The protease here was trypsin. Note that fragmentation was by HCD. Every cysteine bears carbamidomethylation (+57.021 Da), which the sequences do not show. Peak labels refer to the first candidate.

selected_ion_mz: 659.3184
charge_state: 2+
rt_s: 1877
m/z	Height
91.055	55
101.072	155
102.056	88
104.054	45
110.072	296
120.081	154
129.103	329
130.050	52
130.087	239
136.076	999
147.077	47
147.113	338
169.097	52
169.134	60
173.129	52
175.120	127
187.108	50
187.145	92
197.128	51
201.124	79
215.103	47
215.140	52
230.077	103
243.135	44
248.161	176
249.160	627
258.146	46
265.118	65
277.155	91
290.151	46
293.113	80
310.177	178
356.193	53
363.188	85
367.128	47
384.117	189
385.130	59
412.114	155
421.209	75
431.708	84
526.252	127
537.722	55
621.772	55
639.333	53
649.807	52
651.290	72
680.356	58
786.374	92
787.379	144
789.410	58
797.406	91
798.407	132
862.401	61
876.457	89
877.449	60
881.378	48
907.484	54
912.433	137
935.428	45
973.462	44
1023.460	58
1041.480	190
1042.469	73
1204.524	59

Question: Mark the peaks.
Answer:
- y1, 147.113
- y2, 248.161
- y3, 363.188
- y4, 526.252
- y5, 639.333
- y7, 797.406
- y8, 912.433
- y9, 1041.480
- b2, 277.155
- y1-H2O, 129.103
- y1-NH3, 130.087
- y9-H2O, 1023.460
- a2, 249.160
- int TI-CO, 187.145
- int TI-H2O, 197.128
- int TI, 215.140
- int YE-CO, 265.118
- int YE, 293.113
- imm(E), 102.056
- imm(Y), 136.076

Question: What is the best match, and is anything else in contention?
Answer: LYEDGTIYDTK [99%]

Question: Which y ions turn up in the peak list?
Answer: y1, y2, y3, y4, y5, y7, y8 and y9.

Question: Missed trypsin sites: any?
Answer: Missed cleavages: none.

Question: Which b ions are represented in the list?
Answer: b2.